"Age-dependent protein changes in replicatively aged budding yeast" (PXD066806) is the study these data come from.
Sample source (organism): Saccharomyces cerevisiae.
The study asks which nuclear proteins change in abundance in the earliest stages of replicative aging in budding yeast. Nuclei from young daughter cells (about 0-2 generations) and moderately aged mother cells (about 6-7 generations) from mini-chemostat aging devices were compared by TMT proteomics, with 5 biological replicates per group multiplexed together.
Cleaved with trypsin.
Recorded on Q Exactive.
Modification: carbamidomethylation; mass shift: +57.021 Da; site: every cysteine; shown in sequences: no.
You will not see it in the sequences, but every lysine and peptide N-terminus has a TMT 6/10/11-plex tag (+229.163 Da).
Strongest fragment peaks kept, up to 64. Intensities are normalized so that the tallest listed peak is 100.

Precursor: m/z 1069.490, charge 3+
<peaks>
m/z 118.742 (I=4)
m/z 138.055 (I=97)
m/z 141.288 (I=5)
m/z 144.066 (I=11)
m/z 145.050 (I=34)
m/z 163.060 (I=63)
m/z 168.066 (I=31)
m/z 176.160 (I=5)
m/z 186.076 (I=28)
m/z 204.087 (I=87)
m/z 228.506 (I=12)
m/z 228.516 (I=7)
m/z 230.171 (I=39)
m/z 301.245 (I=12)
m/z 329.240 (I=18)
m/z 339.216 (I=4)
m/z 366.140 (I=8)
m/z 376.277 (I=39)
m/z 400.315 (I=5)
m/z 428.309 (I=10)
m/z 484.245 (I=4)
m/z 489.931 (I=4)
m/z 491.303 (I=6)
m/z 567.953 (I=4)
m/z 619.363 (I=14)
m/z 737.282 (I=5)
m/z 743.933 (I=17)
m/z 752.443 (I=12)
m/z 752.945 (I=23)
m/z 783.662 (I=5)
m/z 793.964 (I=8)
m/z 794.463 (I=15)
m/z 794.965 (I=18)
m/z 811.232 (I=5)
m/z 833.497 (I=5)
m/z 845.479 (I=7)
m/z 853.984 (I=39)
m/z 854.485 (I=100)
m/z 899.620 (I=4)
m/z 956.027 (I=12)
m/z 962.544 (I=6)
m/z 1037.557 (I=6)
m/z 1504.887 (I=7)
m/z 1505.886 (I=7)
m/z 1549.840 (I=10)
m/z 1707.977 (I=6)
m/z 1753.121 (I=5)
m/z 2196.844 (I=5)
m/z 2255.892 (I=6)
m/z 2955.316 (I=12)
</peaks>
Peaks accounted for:
376.277 y1 +K
491.303 y2 +D
619.363 y3 +Q
833.497 y5 +TI
962.544 y6 +E
329.240 b1 +V
428.309 b2 +V
301.245 a1
400.315 a2
138.055 HexNAc fragment
144.066 HexNAc fragment
168.066 HexNAc-2H2O
186.076 HexNAc-H2O
204.087 HexNAc
366.140 HexHexNAc
752.443 Y0²⁺
853.984 Y1²⁺
230.171 tag ion
Ranked matches: {"VVN[+1702.5813]ETIQDK": 0.90}
Mods: an N-glycan of composition HexNAc2Hex8 on N3; Formula: C124[13C]8H222N16[15N]2O71; Calculated mass: 3205.4523 Da; Bonds covered: 7 of 8; Protein match: Protein YGP1 (YGP1, P38616); Species: Saccharomyces cerevisiae; Precursor neutral mass: 3205.448 Da; Order not fixed by the main ion series: T5-I6